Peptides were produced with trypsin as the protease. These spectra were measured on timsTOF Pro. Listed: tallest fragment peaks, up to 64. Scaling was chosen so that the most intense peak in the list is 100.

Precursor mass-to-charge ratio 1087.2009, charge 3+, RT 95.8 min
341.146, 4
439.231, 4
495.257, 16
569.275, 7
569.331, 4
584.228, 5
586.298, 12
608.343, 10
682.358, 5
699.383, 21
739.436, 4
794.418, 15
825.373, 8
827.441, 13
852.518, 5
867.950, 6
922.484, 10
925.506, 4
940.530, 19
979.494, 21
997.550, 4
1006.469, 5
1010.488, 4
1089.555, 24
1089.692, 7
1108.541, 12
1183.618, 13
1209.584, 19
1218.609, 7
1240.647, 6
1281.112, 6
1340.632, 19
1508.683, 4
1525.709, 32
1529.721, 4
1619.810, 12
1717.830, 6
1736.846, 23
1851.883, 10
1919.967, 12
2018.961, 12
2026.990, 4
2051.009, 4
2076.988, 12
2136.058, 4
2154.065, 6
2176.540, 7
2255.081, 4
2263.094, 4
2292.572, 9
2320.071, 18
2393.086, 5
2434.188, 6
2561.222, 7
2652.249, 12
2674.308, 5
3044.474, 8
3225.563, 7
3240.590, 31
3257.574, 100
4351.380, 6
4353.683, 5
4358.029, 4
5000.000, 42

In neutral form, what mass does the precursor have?
3258.581 Da [(m/z − 1.00728) × 3].

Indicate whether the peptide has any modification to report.
Nope.

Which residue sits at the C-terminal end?
Lysine, K.

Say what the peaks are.
341.146	int GEGP
439.231	b5
495.257	y4
569.275	b6-NH3
586.298	b6
608.343	y5
682.358	b7-NH3
699.383	b7
794.418	y6
827.441	b8
922.484	y7
940.530	b9
979.494	y8
997.550	b10
1010.488	y17++
1108.541	y9
1183.618	b12
1209.584	y10
1240.647	b13
1281.112	y23++
1340.632	y11
1508.683	y12-H2O
1736.846	y14
1851.883	y15
1919.967	b19
2051.009	b20
2076.988	y18
2263.094	b22-H2O
2320.071	y21
2561.222	y23
2652.249	b25
2674.308	y24

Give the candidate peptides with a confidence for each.
QGGPVFIQIGGEGPADPIWMTEGQWINYAK (high)